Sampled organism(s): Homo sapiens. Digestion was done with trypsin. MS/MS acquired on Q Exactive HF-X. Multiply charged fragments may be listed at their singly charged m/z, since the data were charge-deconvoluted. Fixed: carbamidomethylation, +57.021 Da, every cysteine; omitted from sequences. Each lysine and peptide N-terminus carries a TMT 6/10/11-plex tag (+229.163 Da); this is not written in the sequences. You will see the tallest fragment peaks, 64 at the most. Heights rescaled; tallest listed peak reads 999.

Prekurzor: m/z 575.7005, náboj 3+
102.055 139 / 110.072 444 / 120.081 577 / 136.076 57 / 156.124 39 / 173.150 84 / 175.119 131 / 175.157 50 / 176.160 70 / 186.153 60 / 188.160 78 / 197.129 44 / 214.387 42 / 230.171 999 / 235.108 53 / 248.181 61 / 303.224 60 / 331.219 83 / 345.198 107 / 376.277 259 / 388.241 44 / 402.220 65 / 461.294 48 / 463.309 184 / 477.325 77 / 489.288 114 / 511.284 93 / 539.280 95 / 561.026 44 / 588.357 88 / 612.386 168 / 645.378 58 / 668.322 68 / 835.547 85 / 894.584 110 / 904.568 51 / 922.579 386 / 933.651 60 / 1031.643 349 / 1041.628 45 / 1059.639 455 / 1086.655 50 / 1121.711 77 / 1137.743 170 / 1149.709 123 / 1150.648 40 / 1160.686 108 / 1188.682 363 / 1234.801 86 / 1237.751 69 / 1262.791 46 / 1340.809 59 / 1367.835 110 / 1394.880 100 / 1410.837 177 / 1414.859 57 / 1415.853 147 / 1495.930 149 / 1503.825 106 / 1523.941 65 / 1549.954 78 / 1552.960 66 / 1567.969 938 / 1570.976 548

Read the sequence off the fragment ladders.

Given a precursor m/z of 575.7005 and a charge of 3+, the neutral mass equals 1724.080 Da.

The y series goes from the C-terminus, and its starting value is water plus a proton (19.018):
y1 376.277: +357.259 = K(+229.16)
y2 463.309: +87.032 = S
y4 933.651: +470.342 = a gap that may be K(+229.16) + L/I (this step gives no order)
y6 1137.743: +204.092 = a gap that may be F + G (this step gives no order)
y(n) 1394.880: +257.137 = a gap that may be R + T (this step gives no order)
The whole peptide (MH+) lies 330.21 above the last y ion, matching T with the terminal +229.16

Here is the b series, read from the N-terminus and starting from a proton (1.007):
b1 331.219: +330.212 = T with the terminal +229.16
b2 388.241: +57.022 = G
b3 489.288: +101.047 = T
b4 588.357: +99.069 = V
b5 645.378: +57.021 = G
b7 1149.709: +504.331 = a gap that may be F + K(+229.16) (this step gives no order)
b8 1262.791: +113.082 = L/I
Between the last b ion and the whole peptide (MH+ - H2O): 444.29 = a gap that may be K(+229.16) + S (this step gives no order)

b 645.378 plus y 933.651 differs from the neutral mass plus two protons by 147.07 = F
b 1149.709 plus y 933.651 differs from the neutral mass plus two protons by 357.27 = K(+229.16)

The peptide comes out as TGTVGFKISK, calculated mass 1724.080 Da. The steps do not tell L from I, so the letters chosen there are not shown by the ladders.

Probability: 99%
Peaks accounted for: whole tag = 230.171 | imm(F) = 120.081 | y1 = 376.277 | y2 = 463.309 | y6 = 1137.743 | b7 = 1149.709 | b3 = 489.288 | y9 = 1394.880 | b4 = 588.357 | a8 = 1234.801 | b1 = 331.219 | a7 = 1121.711 | a1 = 303.224 | y4 = 933.651 | b5 = 645.378 | a3 = 461.294 | b8 = 1262.791 | b2 = 388.241